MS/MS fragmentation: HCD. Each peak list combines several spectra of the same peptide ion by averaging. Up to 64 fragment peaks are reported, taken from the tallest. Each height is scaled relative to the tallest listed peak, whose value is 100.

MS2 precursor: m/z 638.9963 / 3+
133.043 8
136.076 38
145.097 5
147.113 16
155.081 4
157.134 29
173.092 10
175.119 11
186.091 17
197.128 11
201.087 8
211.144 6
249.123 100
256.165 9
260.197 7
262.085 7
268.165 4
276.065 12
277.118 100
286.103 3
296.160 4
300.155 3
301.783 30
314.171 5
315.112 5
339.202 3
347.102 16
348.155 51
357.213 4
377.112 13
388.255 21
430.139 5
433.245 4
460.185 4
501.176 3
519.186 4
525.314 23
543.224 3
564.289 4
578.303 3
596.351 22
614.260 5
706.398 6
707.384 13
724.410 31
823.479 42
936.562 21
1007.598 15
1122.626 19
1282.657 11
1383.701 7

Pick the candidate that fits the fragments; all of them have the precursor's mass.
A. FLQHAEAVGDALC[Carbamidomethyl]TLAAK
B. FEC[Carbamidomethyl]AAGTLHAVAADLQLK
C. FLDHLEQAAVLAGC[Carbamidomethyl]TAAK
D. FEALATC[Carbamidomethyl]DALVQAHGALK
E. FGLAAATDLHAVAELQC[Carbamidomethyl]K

Candidate D.

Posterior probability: 99%
Annotated peaks:
| m/z | ion |
|---|---|
| 133.043 | immonium C(cam) |
| 145.097 | int AT-CO |
| 147.113 | y(1)+ |
| 155.081 | int AT-H2O |
| 173.092 | int AT |
| 201.087 | int EA |
| 249.123 | a(2)+ |
| 256.165 | int ALA |
| 260.197 | y(2)+ |
| 262.085 | int TC[Carbamidomethyl] |
| 276.065 | int C[Carbamidomethyl]D |
| 277.118 | b(2)+ |
| 296.160 | int EAL-H2O |
| 300.155 | int DAL |
| 314.171 | int EAL |
| 347.102 | int C[Carbamidomethyl]DA |
| 348.155 | b(3)+ |
| 357.213 | int ALAT |
| 377.112 | int TC[Carbamidomethyl]D |
| 388.255 | y(4)+ |
| 460.185 | int C[Carbamidomethyl]DAL |
| 525.314 | y(5)+ |
| 596.351 | y(6)+ |
| 707.384 | y(7)-NH3+ |
| 724.410 | y(7)+ |
| 823.479 | y(8)+ |
| 936.562 | y(9)+ |
| 1007.598 | y(10)+ |
| 1122.626 | y(11)+ |
| 1282.657 | y(12)+ |
| 1383.701 | y(13)+ |